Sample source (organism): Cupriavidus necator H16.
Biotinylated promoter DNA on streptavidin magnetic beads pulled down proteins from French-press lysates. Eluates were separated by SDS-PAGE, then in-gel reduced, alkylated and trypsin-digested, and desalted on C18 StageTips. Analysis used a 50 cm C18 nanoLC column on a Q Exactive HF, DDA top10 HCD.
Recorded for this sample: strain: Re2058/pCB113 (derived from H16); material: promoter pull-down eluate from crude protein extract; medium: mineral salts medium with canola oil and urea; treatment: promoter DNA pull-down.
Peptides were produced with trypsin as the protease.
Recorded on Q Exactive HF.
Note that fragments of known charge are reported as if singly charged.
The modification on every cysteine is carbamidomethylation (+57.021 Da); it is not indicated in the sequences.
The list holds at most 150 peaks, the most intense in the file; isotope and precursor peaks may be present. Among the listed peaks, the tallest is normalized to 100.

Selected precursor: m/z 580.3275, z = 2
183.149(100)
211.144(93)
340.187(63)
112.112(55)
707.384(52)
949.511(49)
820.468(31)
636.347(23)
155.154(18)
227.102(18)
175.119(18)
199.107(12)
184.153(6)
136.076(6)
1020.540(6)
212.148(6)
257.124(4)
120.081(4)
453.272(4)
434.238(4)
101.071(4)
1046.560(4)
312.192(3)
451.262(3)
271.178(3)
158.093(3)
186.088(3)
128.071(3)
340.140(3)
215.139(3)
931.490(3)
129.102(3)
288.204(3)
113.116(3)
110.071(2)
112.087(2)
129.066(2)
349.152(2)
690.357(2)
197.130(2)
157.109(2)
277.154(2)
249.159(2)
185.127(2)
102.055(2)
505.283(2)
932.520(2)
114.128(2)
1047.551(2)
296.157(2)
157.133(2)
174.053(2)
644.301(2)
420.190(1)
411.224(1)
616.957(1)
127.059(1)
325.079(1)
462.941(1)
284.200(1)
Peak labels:
175.119 → y1 +R
288.204 → y2 +L
451.262 → y3 +Y
636.347 → y5 +GQ
707.384 → y6 +A
820.468 → y7 +I
949.511 → y8 +E
1020.540 → y9 +A
211.144 → b2 +(+26)-IA
340.187 → b3 +E
453.272 → b4 +I
157.109 → y1-H2O
158.093 → y1-NH3
271.178 → y2-NH3
434.238 → y3-NH3
690.357 → y6-NH3
112.112 → a1
183.149 → a2
312.192 → a3
129.066 → int AG
157.133 → int IA-CO
185.127 → int IA
186.088 → int GQ
249.159 → int YL-CO
257.124 → int AGQ
277.154 → int YL
349.152 → int GQY
420.190 → int AGQY
101.071 → imm. Q
102.055 → imm. E
112.087 → imm. R-NH3
136.076 → imm. Y
113.116 → a1 M+1
184.153 → a2 M+1
212.148 → b2 M+1
Top candidate: (+26)-IAEIAGQYLR (confidence 70%); alternatively (+26)-LAEIAGQYLR (confidence 20%)
Mass alone cannot separate the I and L versions.
Observed mass: 1158.640 Da